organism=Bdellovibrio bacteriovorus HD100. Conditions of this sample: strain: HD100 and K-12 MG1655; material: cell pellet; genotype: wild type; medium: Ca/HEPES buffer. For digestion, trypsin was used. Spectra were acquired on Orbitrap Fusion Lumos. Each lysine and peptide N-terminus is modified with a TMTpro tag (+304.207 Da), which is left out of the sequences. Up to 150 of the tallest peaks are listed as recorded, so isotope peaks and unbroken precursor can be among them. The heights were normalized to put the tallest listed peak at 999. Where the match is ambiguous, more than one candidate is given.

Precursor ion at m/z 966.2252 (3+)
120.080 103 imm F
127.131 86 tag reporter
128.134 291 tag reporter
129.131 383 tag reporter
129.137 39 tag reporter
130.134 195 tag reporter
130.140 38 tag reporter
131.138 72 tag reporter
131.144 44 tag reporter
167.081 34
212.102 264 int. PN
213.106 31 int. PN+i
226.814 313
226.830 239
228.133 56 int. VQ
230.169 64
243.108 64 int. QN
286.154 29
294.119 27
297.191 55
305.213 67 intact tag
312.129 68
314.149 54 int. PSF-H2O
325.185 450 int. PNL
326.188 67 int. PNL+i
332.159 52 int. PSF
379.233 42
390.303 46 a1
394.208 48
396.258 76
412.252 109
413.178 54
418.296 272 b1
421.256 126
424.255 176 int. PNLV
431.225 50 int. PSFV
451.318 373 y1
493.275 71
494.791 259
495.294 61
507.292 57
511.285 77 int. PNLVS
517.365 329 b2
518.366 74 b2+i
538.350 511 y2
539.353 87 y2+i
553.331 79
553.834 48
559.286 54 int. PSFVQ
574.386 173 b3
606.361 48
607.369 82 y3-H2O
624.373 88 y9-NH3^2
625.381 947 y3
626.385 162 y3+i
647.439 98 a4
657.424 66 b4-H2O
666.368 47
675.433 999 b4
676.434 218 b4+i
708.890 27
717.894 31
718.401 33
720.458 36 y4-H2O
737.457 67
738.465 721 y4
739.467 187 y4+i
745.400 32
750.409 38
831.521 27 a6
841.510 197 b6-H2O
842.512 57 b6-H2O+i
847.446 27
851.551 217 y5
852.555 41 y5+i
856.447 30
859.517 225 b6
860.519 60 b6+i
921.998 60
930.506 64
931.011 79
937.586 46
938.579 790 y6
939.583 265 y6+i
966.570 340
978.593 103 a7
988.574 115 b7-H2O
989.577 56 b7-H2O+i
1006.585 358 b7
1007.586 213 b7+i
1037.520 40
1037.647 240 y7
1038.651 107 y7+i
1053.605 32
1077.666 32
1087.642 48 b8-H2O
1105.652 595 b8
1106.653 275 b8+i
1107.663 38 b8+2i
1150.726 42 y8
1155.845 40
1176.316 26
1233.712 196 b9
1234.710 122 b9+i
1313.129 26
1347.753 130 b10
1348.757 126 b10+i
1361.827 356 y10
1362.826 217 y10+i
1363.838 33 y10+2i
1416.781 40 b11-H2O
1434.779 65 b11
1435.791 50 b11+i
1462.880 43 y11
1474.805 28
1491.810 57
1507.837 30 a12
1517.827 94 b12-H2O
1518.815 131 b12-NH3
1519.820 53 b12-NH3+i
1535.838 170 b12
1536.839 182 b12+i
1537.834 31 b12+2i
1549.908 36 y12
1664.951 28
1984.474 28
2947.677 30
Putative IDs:
* LVGTPSFVQNSTPNLVSILSSK [0.99]
Elemental formula: C118[13C]14H220N28[15N]4O39
Theoretical neutral mass: 2895.6567 Da
Intensity explained: 82%
Bonds covered: 19 of 21
Precursor neutral mass: 2895.654 Da
Residues whose order the peaks leave open: P5-S6, P13-N14